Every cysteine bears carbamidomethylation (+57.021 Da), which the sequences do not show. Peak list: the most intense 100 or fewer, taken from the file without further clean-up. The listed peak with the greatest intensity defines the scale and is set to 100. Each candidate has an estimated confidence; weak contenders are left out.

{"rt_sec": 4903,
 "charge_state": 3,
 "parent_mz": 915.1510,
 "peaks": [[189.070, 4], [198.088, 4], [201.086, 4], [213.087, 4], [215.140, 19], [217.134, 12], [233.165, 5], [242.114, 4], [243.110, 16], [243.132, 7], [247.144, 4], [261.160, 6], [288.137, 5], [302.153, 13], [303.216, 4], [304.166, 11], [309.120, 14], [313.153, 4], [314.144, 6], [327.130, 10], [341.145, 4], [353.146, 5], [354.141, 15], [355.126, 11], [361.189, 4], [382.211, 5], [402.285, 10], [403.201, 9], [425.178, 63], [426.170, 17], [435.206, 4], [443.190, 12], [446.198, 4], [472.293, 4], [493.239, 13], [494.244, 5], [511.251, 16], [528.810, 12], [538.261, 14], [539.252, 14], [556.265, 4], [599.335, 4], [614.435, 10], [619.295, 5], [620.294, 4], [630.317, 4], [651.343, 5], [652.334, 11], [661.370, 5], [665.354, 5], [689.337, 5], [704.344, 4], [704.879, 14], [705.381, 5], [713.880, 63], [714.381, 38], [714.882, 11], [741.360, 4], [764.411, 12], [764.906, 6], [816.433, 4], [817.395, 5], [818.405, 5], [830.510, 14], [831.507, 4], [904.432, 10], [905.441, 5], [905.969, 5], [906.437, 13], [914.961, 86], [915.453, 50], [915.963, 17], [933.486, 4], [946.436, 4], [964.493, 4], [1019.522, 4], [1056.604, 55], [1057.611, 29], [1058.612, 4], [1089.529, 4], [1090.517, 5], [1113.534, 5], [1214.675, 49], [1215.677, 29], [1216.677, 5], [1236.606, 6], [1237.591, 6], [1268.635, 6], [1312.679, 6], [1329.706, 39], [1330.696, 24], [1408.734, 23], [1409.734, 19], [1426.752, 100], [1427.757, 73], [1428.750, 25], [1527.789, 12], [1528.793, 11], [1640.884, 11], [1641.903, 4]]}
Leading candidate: EAGNAILFVGMITPN[Deamidated]GTPESELVVKR
Certainty: 99%
Could also be: n/a
PTMs: deamidation on N15 | Monoisotopic mass: 2742.4262 Da | Precursor mass error: +1.8 ppm | Explained intensity: 71% | Bond coverage: 14 of 25 | Protein: Filamin-A (DPMN_032751, A0A9D4RKE0) | Location: 786-811 | Neutral mass: 2742.431 Da | Residues whose order the peaks leave open: E1-A2, G3-A5, L7-F8, V9-M11, G16-T17, P18-E19, S20-E21, L22-V23, K25-R26
Annotation: [(189.070, "GM internal"), (201.086, "b2"), (213.087, "PN[Deamidated] internal"), (215.140, "IT internal"), (233.165, "LF-CO internal"), (243.110, "AGN internal"), (243.132, "EL internal"), (247.144, "FV internal"), (261.160, "LF internal"), (288.137, "VGM internal"), (302.153, "GMI internal"), (303.216, "y2"), (304.166, "FVG internal"), (314.144, "AGNA internal"), (354.141, "b4-H2O"), (355.126, "b4-NH3"), (402.285, "y3"), (403.201, "GMIT internal"), (425.178, "b5-H2O"), (426.170, "b5-NH3"), (435.206, "FVGM internal"), (443.190, "b5"), (528.810, "y9(2+)"), (538.261, "b6-H2O"), (539.252, "b6-NH3"), (556.265, "b6"), (599.335, "y11-NH3(2+)"), (614.435, "y5"), (651.343, "b7-H2O"), (652.334, "b7-NH3"), (665.354, "y12(2+)"), (704.879, "y13-H2O(2+)"), (705.381, "y13-H2O(2+) 13C"), (713.880, "y13(2+)"), (714.381, "y13(2+) 13C"), (714.882, "y13(2+) 13C2"), (764.411, "y14(2+)"), (764.906, "y14(2+) 13C"), (816.433, "b8"), (830.510, "y7"), (831.507, "y7 13C"), (905.969, "y17-H2O(2+)"), (964.493, "y18(2+)"), (1056.604, "y9"), (1057.611, "y9 13C"), (1058.612, "y9 13C2"), (1214.675, "y11"), (1215.677, "y11 13C"), (1216.677, "y11 13C2"), (1312.679, "y12-NH3"), (1329.706, "y12"), (1408.734, "y13-H2O"), (1409.734, "y13-H2O 13C"), (1426.752, "y13"), (1427.757, "y13 13C"), (1428.750, "y13 13C2"), (1527.789, "y14"), (1528.793, "y14 13C"), (1640.884, "y15")]

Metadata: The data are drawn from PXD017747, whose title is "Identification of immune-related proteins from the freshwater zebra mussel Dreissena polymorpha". Source organism: Dreissena polymorpha. The protease here was trypsin. The instrument in this experiment was Q Exactive HF.